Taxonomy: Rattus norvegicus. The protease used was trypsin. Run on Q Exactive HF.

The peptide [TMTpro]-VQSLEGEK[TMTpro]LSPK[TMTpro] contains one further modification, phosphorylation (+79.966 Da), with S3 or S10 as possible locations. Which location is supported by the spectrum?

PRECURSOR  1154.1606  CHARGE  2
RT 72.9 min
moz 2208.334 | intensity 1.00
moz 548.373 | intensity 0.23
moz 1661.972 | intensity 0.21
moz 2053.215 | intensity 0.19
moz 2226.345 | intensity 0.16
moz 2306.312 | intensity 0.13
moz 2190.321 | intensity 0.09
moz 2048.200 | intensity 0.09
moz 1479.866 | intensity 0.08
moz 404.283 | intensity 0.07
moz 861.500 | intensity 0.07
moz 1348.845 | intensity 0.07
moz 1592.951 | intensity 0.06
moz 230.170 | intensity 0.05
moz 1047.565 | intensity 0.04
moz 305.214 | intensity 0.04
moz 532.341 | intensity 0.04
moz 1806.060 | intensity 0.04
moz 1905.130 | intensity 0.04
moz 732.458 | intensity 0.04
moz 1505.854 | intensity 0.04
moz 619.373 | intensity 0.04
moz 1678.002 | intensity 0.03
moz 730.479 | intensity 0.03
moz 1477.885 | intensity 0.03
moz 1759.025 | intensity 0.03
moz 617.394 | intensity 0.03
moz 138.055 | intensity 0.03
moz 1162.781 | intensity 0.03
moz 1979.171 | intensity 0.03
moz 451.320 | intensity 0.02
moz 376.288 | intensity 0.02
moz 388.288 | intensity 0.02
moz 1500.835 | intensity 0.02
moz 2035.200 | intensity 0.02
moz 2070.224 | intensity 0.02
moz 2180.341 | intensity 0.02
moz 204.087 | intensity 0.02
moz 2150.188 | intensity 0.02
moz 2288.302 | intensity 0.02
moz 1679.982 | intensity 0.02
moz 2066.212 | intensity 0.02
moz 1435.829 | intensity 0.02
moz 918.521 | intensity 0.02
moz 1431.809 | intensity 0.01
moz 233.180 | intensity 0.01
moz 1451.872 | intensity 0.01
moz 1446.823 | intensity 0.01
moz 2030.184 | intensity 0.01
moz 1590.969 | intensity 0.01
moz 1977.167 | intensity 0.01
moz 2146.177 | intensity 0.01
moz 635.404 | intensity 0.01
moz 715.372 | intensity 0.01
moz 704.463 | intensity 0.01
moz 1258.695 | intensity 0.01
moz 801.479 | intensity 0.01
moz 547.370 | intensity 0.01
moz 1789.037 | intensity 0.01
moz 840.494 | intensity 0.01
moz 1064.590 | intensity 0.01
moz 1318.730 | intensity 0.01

b5 at 861.500, b8 at 1479.866 and b9 at 1592.951 can be matched with the modification on S10, but not with it on S3. The modified residue is S10: [TMTpro]-VQSLEGEK[TMTpro]LS[Phospho]PK[TMTpro].

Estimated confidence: 99%
Peak identities:
tag ion	305.21
a1	376.29
b1	404.28
y1	451.32
b2	532.34
y2	548.37
y3-H3PO4	617.39
b3	619.37
a4	704.46
y3	715.37
y4-H3PO4	730.48
b4	732.46
b5	861.50
b6	918.52
b7	1047.57
y5-H3PO4	1162.78
y7-H3PO4	1348.85
y7	1446.82
a8	1451.87
y8-H3PO4	1477.89
b8	1479.87
y9-H3PO4	1590.97
b9	1592.95
b10-H3PO4	1661.97
y10-H3PO4	1678.00
b11-H3PO4	1759.03
y11-H3PO4	1806.06